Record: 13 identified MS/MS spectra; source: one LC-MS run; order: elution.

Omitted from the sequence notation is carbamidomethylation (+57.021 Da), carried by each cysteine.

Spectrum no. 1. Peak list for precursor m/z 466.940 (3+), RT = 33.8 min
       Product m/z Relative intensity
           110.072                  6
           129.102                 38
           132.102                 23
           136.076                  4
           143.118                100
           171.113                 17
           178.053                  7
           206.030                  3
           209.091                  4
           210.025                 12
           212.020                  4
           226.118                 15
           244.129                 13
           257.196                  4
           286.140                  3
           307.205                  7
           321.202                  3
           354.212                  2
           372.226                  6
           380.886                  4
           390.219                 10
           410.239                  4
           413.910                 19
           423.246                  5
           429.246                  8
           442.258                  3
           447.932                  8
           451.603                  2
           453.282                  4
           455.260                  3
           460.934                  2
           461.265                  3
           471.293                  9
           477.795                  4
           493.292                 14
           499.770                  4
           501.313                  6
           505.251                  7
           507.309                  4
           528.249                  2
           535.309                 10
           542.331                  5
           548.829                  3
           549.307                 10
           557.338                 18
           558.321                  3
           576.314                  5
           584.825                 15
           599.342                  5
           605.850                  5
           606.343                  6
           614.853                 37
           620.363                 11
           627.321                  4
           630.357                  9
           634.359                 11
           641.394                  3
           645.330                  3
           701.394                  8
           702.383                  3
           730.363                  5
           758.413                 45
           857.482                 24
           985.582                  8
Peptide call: GLDKKVGAERNVL
Probability: 0.99
Ion assignments:
132.102	y(1)
143.118	a(2)
171.113	b(2)
244.129	int(DK)
257.196	int(KK)
286.140	b(3)
321.202	b(6)^2+
372.226	int(DKK)
410.239	y(11)^3+
429.246	y(8)^2+
447.932	y(12)^3+
460.934	precursor-18^3+
461.265	precursor-17^3+
471.293	int(DKKV)
493.292	y(9)^2+
501.313	y(4)
542.331	b(5)
548.829	y(10)-17^2+
557.338	y(10)^2+
576.314	b(11)-17^2+
584.825	b(11)^2+
605.850	y(11)-18^2+
606.343	y(11)-17^2+
614.853	y(11)^2+
630.357	y(5)
634.359	b(12)^2+
641.394	b(6)
701.394	y(6)
758.413	y(7)
857.482	y(8)
985.582	y(9)

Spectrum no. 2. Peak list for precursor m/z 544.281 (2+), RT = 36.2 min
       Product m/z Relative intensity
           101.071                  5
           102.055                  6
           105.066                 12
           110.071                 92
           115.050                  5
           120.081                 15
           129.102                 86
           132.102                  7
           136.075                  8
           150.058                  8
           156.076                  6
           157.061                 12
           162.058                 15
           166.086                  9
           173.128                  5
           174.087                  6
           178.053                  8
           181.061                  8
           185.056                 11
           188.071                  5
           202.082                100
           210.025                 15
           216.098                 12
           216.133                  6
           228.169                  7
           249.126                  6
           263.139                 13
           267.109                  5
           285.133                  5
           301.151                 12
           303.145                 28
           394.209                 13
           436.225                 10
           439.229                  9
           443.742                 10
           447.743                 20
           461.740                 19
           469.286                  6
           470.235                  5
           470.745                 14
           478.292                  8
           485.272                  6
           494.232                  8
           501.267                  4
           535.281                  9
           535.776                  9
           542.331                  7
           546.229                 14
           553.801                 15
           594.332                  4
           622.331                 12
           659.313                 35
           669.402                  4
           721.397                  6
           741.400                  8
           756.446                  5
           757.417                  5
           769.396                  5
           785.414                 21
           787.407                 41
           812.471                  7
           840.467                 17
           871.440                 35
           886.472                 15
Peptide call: SNVKLNEHF
Probability: 0.99
Ion assignments:
102.055	Imm-E
110.071	Imm-H
120.081	Imm-F
166.086	y(1)
174.087	a(2)
185.056	b(2)-17
202.082	b(2)
228.169	int(VK)
267.109	int(EH)
285.133	y(2)-18
301.151	b(3)
303.145	y(2)
394.209	y(6)^2+
443.742	y(7)^2+
461.740	b(8)^2+
485.272	int(KLNE)
494.232	int(LNEH)
542.331	b(5)
546.229	y(4)
659.313	y(5)
757.417	a(7)
769.396	y(6)-18
785.414	b(7)
787.407	y(6)
886.472	y(7)

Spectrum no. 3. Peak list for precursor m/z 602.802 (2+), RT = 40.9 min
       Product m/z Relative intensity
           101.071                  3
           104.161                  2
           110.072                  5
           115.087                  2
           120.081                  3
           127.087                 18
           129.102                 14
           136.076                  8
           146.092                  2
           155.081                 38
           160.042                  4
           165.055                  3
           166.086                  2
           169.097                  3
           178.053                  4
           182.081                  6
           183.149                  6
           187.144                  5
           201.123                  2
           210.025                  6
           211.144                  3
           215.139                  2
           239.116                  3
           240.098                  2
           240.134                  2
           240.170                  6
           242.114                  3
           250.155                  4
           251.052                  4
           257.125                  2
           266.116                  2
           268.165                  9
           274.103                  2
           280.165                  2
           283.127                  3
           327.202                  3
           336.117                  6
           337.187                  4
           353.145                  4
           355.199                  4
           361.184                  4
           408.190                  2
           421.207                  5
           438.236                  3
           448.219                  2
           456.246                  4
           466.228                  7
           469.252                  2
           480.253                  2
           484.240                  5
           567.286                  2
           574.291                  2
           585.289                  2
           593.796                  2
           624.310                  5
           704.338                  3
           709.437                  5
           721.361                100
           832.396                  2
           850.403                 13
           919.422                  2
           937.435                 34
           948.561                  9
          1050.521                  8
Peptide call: GPLSEPGSARAY
Probability: 0.99
Ion assignments:
127.087	a(2)
136.076	Imm-Y
155.081	b(2)
182.081	y(1)
183.149	int(PL-28)
201.123	int(LS)
211.144	int(PL)
240.170	a(3)
242.114	int(PGS)
250.155	b(3)-18
268.165	b(3)
327.202	a(4)
337.187	b(4)-18
355.199	b(4)
361.184	y(7)^2+
456.246	a(5)
466.228	b(5)-18
469.252	int(PGSAR)
480.253	y(4)
484.240	b(5)
567.286	y(5)
574.291	y(11)^2+
593.796	precursor-18^2+
624.310	y(6)
704.338	y(7)-17
721.361	y(7)
832.396	y(8)-18
850.403	y(8)
919.422	y(9)-18
937.435	y(9)
1050.521	y(10)

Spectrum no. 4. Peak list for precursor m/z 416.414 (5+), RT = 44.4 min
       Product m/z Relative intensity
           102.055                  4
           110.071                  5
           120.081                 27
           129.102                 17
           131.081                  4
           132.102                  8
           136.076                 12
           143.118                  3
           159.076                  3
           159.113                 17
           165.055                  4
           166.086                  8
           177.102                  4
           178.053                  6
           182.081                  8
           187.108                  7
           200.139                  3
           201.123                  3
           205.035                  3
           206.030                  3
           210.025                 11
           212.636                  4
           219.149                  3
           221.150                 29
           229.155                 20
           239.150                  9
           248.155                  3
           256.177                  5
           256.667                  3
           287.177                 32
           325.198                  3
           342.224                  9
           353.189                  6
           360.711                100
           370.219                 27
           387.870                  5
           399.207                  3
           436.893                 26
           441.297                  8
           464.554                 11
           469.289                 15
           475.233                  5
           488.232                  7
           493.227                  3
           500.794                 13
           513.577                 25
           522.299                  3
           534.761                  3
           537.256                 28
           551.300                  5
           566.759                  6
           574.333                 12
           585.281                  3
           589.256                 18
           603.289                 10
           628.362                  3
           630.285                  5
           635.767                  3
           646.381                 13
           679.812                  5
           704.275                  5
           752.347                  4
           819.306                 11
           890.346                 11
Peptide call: VRNVADDTRSEDLRREF
Probability: 0.99
Ion assignments:
102.055	Imm-E
120.081	b(2)-17^2+
166.086	y(1)
177.102	b(3)-17^2+
239.150	b(2)-17
256.177	b(2)
342.224	a(3)
353.189	b(3)-17
360.711	y(5)^2+
370.219	b(3)
436.893	y(10)^3+
469.289	b(4)
475.233	y(11)^3+
513.577	y(12)^3+
537.256	y(13)^3+
679.812	b(12)^2+

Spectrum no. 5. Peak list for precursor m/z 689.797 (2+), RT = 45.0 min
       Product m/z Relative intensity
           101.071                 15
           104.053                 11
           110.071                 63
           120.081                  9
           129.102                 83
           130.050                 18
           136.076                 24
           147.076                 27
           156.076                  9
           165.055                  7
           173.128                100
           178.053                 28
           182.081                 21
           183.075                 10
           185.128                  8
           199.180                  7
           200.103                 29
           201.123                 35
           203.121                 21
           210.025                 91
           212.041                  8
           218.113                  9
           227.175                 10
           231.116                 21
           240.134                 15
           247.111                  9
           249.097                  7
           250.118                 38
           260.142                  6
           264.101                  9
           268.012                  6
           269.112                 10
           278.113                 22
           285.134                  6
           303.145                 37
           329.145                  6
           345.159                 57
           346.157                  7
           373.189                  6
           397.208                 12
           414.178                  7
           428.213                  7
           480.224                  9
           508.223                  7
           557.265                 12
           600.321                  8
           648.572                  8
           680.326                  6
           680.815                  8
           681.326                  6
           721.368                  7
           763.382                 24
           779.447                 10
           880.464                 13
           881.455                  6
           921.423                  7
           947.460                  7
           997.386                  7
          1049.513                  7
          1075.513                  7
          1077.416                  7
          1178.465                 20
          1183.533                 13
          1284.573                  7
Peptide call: TVTSSDEMMKSY
Probability: 0.90
Ion assignments:
104.053	Imm-M
136.076	Imm-Y
173.128	a(2)
182.081	y(1)
201.123	b(2)
269.112	y(2)
397.208	y(3)
1077.416	y(9)
1178.465	y(10)

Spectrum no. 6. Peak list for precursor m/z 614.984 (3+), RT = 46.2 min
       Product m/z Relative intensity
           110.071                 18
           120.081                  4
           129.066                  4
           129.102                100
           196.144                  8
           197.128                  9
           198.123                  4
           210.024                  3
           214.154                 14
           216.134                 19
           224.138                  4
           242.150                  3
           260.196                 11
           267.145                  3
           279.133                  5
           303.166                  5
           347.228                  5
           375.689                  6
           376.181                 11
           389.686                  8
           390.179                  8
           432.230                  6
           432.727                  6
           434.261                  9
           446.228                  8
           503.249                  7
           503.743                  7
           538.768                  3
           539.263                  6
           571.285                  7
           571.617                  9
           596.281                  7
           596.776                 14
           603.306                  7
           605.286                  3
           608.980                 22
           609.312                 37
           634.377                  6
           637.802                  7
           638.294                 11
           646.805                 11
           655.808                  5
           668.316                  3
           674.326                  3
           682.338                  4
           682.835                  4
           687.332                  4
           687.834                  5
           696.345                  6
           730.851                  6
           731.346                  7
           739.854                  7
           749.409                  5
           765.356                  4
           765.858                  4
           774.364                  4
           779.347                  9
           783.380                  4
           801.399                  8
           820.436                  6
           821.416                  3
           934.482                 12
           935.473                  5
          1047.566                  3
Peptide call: QIKECHLNADTVSSKL
Probability: 0.99
Ion assignments:
110.071	Imm-H
198.123	int(SK-18)
214.154	a(2)
216.134	int(SK)
224.138	b(2)-18
242.150	b(2)
260.196	y(2)
303.166	int(SSK)
347.228	y(3)
389.686	b(6)-18^2+
390.179	b(6)-17^2+
434.261	y(4)
446.228	b(7)-18^2+
503.249	b(8)-18^2+
503.743	b(8)-17^2+
538.768	b(9)-18^2+
539.263	b(9)-17^2+
596.281	b(10)-18^2+
596.776	b(10)-17^2+
605.286	b(10)^2+
608.980	precursor-18^3+
609.312	precursor-17^3+
634.377	y(6)
646.805	b(11)-18^2+
655.808	b(11)^2+
696.345	b(12)-18^2+
739.854	b(13)-18^2+
749.409	y(7)
779.347	b(6)-17
801.399	y(14)^2+
820.436	y(8)
934.482	y(9)
1047.566	y(10)

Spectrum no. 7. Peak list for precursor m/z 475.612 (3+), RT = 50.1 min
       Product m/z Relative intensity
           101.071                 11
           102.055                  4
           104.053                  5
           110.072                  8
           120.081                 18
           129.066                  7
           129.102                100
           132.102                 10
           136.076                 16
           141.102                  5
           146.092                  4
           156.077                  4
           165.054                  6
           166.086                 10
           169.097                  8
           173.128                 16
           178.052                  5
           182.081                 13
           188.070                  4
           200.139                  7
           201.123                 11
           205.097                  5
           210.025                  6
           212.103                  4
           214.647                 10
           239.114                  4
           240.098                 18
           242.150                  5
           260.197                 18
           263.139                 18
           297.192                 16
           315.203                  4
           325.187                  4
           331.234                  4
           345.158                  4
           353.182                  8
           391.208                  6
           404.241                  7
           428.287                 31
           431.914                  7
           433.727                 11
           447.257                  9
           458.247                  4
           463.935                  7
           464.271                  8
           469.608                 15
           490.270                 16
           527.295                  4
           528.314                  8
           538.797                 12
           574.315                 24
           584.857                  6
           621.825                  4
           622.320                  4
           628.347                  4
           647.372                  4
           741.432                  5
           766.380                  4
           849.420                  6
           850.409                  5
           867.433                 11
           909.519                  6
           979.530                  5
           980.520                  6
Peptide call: QQLQRETIPAKL
Probability: 0.99
Ion assignments:
101.071	a(1)
102.055	Imm-E
132.102	y(1)
214.647	y(4)^2+
239.114	b(2)-18
240.098	b(2)-17
260.197	y(2)
297.192	int(PAK)
331.234	y(3)
353.182	b(3)-17
428.287	y(4)
433.727	b(7)-18^2+
469.608	precursor-18^3+
490.270	b(8)-18^2+
527.295	int(LQRE)
528.314	y(9)^2+
538.797	b(9)-18^2+
574.315	b(10)-18^2+
584.857	y(10)^2+
647.372	b(11)^2+
766.380	b(6)-17
867.433	b(7)-17
979.530	b(8)-18
980.520	b(8)-17

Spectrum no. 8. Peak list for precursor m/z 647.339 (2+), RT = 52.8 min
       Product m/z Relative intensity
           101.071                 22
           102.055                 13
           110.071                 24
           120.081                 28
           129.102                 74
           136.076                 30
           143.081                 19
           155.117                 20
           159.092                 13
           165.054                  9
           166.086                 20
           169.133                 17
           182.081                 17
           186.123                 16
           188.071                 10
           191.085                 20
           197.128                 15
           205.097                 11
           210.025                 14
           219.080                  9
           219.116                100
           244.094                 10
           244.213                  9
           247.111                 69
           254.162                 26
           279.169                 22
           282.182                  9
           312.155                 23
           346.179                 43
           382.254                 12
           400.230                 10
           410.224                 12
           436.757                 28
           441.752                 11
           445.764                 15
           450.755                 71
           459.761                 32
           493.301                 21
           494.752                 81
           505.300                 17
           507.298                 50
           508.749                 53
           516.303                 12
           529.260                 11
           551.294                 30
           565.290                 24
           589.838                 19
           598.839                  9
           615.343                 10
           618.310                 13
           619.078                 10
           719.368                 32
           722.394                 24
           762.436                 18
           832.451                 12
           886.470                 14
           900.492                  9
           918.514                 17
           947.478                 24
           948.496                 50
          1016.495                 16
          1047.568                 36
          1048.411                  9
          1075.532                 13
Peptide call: M(ox)VVGESGLGKSTL
Probability: 0.90
Ion assignments:
102.055	Imm-E
219.116	a(2)
247.111	b(2)
282.182	b(3)-64
346.179	b(3)
505.300	y(5)
615.343	precursor-64^2+
762.436	y(8)
948.496	y(10)
1047.568	y(11)

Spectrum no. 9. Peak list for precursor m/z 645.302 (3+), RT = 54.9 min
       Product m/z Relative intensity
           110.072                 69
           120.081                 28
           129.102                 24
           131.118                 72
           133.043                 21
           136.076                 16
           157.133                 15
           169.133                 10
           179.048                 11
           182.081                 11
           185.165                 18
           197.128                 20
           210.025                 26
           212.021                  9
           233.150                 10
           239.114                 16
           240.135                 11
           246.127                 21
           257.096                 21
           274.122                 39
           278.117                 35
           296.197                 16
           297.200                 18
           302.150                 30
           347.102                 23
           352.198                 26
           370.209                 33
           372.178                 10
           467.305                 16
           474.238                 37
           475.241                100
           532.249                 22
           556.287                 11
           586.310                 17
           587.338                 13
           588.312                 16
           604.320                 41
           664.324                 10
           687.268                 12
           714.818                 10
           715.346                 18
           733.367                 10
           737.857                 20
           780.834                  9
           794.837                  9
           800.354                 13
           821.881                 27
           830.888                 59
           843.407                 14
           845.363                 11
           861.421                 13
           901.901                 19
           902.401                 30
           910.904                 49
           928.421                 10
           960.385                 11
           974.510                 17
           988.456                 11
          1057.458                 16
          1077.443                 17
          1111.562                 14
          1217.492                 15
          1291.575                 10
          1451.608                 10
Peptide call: ICGEFSEHLQEPHHTL
Probability: 0.99
Ion assignments:
110.072	Imm-H
120.081	Imm-F
133.043	Imm-C(cam)
233.150	y(2)
239.114	int(HT)
246.127	a(2)
274.122	b(2)
347.102	int(CGE)
352.198	y(3)-18
370.209	y(3)
372.178	int(PHH)
556.287	y(9)^2+
586.310	y(5)-18
604.320	y(5)
664.324	y(11)^2+
715.346	y(6)-18
733.367	y(6)
737.857	y(12)^2+
821.881	y(14)-18^2+
830.888	y(14)^2+
843.407	y(7)-18
861.421	y(7)
901.901	b(15)^2+
902.401	b(15)^2+ M+1
910.904	y(15)^2+
960.385	b(8)
974.510	y(8)
1111.562	y(9)

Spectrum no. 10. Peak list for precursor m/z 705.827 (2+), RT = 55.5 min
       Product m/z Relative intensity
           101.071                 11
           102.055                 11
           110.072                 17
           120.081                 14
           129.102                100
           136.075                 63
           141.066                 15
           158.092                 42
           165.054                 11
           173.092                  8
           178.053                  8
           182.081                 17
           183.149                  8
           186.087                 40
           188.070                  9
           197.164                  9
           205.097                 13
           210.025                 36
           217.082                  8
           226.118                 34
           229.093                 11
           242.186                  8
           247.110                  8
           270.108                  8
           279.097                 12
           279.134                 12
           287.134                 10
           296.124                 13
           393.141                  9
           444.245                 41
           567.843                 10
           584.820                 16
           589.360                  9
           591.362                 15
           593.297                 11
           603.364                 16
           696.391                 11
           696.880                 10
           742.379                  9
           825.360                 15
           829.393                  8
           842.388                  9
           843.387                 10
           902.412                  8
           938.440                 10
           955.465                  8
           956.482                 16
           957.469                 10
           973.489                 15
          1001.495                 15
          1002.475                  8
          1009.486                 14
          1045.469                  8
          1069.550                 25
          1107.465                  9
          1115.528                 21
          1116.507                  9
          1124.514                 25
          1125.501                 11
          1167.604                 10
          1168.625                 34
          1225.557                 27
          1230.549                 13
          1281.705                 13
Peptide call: NATDALRCVNNY
Probability: 0.99
Ion assignments:
136.075	Imm-Y
158.092	a(2)
182.081	y(1)
186.087	b(2)
270.108	b(3)-17
279.097	y(2)-17
287.134	b(3)
296.124	y(2)
393.141	y(3)-17
742.379	b(7)
825.360	y(6)
902.412	b(8)
938.440	y(7)
973.489	a(9)
1001.495	b(9)
1009.486	y(8)
1115.528	b(10)
1124.514	y(9)
1225.557	y(10)

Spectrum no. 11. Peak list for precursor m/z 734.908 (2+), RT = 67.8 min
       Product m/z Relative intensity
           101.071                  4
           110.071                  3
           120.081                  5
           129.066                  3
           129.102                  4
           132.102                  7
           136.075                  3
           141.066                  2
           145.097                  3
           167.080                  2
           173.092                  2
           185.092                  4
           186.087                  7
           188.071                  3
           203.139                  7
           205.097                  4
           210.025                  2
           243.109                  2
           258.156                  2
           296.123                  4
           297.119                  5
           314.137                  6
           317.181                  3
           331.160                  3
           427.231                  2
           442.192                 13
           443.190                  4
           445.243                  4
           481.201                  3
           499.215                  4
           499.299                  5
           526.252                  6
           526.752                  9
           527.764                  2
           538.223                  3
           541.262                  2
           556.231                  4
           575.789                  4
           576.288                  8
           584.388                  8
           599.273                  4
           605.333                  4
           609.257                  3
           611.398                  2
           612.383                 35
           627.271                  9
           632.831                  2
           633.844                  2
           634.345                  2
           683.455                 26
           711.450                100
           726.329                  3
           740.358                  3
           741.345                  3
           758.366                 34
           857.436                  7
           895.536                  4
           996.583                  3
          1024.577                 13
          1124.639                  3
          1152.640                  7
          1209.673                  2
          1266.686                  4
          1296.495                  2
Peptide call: TRQLIVPSEQGGAL
Probability: 0.99
Ion assignments:
101.071	Imm-Q
129.066	int(GA)
132.102	y(1)
167.080	int(PS-18)
185.092	int(PS)
186.087	int(QG)
203.139	y(2)
243.109	int(QGG)
258.156	b(2)
296.123	int(PSE-18)
314.137	int(PSE)
317.181	y(4)
442.192	int(PSEQ)
445.243	y(5)
499.215	int(PSEQG)
499.299	b(4)
584.388	a(5)
605.333	b(11)^2+
612.383	b(5)
633.844	b(12)^2+
634.345	b(12)^2+ M+1
683.455	a(6)
711.450	b(6)
740.358	y(8)-18
741.345	y(8)-17
758.366	y(8)
857.436	y(9)
895.536	b(8)
996.583	a(9)
1024.577	b(9)
1124.639	a(10)
1152.640	b(10)
1266.686	b(12)

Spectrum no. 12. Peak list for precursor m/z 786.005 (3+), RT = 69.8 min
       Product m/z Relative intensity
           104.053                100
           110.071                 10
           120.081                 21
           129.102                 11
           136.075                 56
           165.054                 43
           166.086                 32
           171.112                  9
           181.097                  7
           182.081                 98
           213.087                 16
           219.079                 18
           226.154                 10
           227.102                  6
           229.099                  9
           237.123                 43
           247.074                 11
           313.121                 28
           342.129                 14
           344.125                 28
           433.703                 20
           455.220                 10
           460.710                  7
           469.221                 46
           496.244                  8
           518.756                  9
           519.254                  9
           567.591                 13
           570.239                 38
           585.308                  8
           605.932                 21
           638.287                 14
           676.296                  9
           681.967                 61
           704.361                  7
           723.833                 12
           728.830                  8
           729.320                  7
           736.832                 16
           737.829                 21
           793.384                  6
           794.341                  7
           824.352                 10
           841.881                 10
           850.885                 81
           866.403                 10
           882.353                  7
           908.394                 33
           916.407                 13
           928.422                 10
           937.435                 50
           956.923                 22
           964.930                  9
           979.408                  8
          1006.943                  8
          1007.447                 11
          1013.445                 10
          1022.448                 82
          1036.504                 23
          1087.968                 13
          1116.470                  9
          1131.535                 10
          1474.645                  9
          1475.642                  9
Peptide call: MPDPKLMDHGQSHPEDIDMY
Probability: 0.90
Ion assignments:
104.053	Imm-M
110.071	Imm-H
136.075	Imm-Y
182.081	y(1)
213.087	int(PD)
219.079	int(MD-28)
226.154	int(PK)
227.102	int(PE)
229.099	b(2)
247.074	int(MD)
313.121	y(2)
342.129	int(PED)
344.125	b(3)
570.239	int(PEDID)
585.308	int(PKLMD)
728.830	b(13)-18^2+
729.320	b(13)-17^2+
737.829	b(13)^2+
841.881	b(15)-18^2+
850.885	b(15)^2+
882.353	y(7)
908.394	b(16)^2+
928.422	b(8)
964.930	b(17)^2+
1006.943	y(17)^2+
1007.447	y(17)^2+ M+1
1013.445	b(18)-18^2+
1022.448	b(18)^2+
1087.968	b(19)^2+
1474.645	b(13)
1475.642	b(13) M+1

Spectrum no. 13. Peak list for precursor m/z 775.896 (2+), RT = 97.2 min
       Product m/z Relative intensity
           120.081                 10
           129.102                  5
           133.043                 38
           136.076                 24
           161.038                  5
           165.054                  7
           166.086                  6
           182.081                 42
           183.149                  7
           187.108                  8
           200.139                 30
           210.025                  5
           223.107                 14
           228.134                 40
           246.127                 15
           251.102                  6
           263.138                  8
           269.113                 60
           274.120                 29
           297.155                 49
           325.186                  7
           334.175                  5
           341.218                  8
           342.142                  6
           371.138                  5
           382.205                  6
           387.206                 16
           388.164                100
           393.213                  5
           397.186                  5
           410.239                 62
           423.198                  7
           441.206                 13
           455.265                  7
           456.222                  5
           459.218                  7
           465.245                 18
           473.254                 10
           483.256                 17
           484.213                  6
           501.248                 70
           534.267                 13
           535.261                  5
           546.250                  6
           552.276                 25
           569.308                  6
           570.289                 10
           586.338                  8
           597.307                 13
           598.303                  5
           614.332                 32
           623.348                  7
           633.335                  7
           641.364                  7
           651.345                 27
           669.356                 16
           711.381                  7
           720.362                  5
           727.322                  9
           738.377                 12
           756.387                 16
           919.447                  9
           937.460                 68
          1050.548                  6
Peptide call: NLCIIPIGGGTSVSY
Probability: 0.99
Ion assignments:
133.043	Imm-C(cam)
136.076	Imm-Y
182.081	y(1)
187.108	int(SV)
200.139	a(2)
228.134	b(2)
246.127	int(LC-28)
251.102	y(2)-18
269.113	y(2)
274.120	int(LC)
325.186	int(PIGG)
371.138	b(3)-17
382.205	int(PIGGG)
387.206	int(LCI)
388.164	b(3)
473.254	a(4)
483.256	int(PIGGGT)
501.248	b(4)
586.338	a(5)
597.307	b(5)-17
614.332	b(5)
711.381	b(6)
727.322	y(8)
919.447	y(10)-18
937.460	y(10)
1050.548	y(11)

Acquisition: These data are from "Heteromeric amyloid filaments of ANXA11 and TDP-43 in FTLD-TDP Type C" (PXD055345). The material is from Homo sapiens. Digestion protease: chymotrypsin. Fragmentation by HCD; spectra measured on Q Exactive Plus.